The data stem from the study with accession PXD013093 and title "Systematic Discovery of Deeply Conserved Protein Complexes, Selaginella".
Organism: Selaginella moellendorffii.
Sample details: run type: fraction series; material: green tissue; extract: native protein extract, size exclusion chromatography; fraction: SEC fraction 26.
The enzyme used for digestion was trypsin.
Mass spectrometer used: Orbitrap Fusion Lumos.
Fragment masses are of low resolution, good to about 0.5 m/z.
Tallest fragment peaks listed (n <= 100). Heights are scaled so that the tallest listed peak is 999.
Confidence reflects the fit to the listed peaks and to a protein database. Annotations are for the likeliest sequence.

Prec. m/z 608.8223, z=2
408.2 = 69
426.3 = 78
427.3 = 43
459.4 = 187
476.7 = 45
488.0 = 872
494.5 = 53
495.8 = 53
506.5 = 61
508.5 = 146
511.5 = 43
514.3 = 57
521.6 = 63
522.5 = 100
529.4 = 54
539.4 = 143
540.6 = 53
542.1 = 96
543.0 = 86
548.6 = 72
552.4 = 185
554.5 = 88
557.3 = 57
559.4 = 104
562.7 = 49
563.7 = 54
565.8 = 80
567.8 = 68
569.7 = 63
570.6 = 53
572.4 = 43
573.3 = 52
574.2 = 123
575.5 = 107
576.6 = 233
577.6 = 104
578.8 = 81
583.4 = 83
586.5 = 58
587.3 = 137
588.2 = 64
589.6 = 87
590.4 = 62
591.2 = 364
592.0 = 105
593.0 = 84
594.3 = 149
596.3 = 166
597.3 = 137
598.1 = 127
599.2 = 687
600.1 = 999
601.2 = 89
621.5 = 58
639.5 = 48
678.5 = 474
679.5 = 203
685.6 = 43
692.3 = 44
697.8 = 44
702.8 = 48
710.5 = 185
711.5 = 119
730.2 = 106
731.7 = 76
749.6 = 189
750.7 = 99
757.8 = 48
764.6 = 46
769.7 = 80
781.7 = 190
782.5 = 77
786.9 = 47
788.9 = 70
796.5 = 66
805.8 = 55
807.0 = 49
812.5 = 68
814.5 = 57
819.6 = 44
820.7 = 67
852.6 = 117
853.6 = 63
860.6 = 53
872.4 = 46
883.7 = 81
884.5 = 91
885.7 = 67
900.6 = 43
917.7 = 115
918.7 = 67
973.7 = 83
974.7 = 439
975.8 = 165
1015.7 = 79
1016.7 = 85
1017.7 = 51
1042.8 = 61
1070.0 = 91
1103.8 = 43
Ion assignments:
522.5: y4
621.5: y5 +V
678.5: y6 +G
749.6: y7 +A
820.7: y8 +A
917.7: y9 +P
459.4: y9(2+)
974.7: y10 +G
488.0: y10(2+)
1103.8: y11 +E
552.4: y11(2+)
539.4: b6
596.3: b7 +G
900.6: y9-NH3
600.1: prec-H2O(2+)
540.6: b6 13C
679.5: y6 13C
750.7: y7 13C
918.7: y9 13C
975.8: y10 13C
ID: IEGPAAGVM(+15.99)TVR
Estimated confidence: 99%
Modified residues: oxidation on M9
Molecular formula: C51H89N15O17S
Theoretical neutral mass: 1215.6282 Da
Mass error: +1.6 ppm
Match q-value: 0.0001